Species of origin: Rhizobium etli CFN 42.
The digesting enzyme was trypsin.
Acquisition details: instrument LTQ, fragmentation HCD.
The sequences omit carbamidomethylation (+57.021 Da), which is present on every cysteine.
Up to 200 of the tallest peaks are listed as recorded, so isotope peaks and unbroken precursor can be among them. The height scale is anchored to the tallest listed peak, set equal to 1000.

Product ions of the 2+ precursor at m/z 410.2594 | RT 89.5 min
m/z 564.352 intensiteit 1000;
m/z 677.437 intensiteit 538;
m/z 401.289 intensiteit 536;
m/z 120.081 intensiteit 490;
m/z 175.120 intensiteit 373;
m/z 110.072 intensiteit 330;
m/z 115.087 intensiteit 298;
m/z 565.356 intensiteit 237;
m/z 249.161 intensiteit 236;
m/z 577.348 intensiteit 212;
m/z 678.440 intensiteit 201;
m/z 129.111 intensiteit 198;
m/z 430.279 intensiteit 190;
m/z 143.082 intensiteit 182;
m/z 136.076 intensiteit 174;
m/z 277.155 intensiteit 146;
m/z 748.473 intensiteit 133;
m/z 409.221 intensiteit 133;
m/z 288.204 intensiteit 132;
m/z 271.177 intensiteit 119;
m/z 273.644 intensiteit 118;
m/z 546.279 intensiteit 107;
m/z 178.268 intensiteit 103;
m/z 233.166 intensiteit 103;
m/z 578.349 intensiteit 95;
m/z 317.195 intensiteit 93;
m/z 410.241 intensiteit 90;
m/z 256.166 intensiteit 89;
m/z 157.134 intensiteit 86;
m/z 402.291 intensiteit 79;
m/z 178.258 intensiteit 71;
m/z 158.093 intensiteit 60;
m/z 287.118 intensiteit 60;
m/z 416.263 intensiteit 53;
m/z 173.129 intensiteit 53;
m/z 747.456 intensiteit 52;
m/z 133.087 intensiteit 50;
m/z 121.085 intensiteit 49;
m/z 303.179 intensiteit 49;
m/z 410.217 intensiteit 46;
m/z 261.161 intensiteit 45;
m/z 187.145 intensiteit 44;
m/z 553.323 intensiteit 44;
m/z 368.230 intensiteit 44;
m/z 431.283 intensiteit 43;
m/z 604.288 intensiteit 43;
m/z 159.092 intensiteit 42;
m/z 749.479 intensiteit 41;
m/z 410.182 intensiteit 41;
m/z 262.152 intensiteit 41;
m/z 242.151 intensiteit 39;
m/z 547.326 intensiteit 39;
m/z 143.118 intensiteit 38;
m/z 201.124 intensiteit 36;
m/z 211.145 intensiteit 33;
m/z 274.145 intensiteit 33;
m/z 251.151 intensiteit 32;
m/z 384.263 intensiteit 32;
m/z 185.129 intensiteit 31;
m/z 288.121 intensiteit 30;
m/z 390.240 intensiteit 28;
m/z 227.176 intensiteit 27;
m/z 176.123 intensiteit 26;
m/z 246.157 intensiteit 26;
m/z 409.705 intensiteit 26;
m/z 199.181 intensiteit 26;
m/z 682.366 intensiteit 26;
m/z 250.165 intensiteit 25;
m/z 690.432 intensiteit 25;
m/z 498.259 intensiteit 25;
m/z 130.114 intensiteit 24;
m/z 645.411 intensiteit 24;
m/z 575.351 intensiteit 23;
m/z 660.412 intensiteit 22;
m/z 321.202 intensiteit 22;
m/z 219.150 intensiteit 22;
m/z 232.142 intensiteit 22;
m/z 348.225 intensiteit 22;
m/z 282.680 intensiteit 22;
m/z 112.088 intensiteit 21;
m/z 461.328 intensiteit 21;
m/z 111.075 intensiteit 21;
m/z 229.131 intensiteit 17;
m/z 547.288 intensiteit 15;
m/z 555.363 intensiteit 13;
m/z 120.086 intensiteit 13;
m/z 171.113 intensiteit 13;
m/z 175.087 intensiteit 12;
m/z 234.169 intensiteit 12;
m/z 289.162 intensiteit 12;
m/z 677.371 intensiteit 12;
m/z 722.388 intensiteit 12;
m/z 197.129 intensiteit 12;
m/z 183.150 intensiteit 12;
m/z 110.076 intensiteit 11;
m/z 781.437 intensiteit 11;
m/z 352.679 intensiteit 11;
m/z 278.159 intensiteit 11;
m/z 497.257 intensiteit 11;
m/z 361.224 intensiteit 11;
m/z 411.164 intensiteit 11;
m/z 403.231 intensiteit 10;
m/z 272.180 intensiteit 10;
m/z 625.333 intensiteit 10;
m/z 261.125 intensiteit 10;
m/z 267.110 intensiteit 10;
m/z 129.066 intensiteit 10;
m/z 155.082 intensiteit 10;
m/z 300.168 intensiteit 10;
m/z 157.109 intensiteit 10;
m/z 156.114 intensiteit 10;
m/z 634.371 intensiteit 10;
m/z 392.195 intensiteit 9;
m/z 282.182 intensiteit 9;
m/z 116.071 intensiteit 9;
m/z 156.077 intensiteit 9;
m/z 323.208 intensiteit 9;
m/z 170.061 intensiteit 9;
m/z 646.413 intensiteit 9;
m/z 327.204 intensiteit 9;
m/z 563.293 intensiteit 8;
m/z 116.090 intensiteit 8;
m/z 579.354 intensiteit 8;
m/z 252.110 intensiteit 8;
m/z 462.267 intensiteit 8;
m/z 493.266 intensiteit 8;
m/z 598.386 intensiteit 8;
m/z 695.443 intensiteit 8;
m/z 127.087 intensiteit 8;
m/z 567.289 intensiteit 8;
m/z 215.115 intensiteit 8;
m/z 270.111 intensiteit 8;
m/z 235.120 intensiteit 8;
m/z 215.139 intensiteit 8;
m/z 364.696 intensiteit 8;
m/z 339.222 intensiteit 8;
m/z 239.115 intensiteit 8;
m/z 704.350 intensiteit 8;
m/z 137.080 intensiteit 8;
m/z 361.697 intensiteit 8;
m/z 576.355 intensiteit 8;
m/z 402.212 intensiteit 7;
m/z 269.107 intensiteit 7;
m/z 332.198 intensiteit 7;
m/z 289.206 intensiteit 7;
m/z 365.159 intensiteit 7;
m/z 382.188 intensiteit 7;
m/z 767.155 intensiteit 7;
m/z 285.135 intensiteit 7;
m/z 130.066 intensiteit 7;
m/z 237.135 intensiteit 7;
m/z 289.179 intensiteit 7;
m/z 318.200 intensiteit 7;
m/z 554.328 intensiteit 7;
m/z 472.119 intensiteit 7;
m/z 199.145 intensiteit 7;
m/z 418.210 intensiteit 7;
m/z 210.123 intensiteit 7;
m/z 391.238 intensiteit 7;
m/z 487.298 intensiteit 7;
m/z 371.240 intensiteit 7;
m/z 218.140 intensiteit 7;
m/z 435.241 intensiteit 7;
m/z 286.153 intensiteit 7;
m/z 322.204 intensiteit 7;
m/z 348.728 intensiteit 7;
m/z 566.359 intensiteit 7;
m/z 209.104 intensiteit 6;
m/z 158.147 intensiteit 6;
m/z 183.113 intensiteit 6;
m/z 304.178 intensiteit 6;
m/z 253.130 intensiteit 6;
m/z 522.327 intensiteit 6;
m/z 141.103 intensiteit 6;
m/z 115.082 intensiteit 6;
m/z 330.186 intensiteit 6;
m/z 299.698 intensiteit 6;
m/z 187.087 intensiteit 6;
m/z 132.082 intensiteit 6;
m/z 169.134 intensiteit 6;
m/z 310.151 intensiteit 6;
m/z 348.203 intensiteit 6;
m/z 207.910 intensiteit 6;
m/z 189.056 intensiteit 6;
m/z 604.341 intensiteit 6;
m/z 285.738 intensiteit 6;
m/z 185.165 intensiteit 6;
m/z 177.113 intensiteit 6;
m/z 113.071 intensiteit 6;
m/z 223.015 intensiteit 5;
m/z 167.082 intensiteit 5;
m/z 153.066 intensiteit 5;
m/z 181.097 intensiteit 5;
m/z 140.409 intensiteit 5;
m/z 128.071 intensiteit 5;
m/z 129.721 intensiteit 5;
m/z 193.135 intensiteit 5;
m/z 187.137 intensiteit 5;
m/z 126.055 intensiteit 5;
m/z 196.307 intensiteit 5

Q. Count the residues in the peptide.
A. It has 7 residues.

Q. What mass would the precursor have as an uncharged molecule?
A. Neutral mass = 2 × (m/z − 1.00728) = 818.504 Da.

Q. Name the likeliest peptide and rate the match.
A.
1. AALYIIR 99%

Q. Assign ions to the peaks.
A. 112.088 = immonium R-17 | 115.087 = a(2) | 116.090 = a(2) M+1 | 136.076 = immonium Y | 137.080 = immonium Y M+1 | 143.082 = b(2) | 157.109 = y(1)-18 | 157.134 = internal-AL-28 | 158.093 = y(1)-17 | 175.120 = y(1) | 176.123 = y(1) M+1 | 185.129 = internal-AL | 199.181 = internal-II-28 | 227.176 = internal-II | 249.161 = internal-LY-28 | 250.165 = internal-LY-28 M+1 | 256.166 = b(3) | 271.177 = y(2)-17 | 272.180 = y(2)-17 M+1 | 277.155 = internal-LY | 278.159 = internal-LY M+1 | 282.680 = y(4)(2+) | 288.204 = y(2) | 289.206 = y(2) M+1 | 339.222 = y(5)(2+) | 384.263 = y(3)-17 | 390.240 = internal-LYI | 401.289 = y(3) | 402.291 = y(3) M+1 | 547.326 = y(4)-17 | 564.352 = y(4) | 565.356 = y(4) M+1 | 566.359 = y(4) M+2 | 660.412 = y(5)-17 | 677.437 = y(5) | 678.440 = y(5) M+1 | 748.473 = y(6) | 749.479 = y(6) M+1

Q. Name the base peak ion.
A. Identity of m/z 564.352: y(4) - the last 4 residues (YIIR), charge 1+.